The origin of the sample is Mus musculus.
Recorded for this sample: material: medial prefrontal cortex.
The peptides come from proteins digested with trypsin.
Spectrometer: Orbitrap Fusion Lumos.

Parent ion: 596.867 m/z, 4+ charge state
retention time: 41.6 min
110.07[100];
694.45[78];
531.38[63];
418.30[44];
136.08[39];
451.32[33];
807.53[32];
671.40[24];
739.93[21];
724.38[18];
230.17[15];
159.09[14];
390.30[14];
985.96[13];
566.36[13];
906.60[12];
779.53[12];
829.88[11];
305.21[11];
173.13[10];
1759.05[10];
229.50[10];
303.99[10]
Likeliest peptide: [+304.2071]-IIYIVHDEVK[+304.2071]DK[+304.2071]
Est. probability: 0.99
Mods: a TMTpro tag on the N-terminus, a TMTpro tag on K10 and a TMTpro tag on K12
Molecular formula: C92[13C]21H185N19[15N]6O29
Theoretical neutral mass: 2383.4297 Da
Matched intensity: 80%
Bonds covered: 8 of 11
Neutral mass: 2383.439 Da
What each peak is: 110.07: imm(H) | 694.45: b3 | 531.38: b2 | 418.30: b1 | 136.08: imm(Y) | 451.32: y1 | 807.53: b4 | 671.40: y6 2+ | 739.93: y7 2+ | 390.30: a1 | 566.36: y2 | 906.60: b5 | 305.21: cleaved tag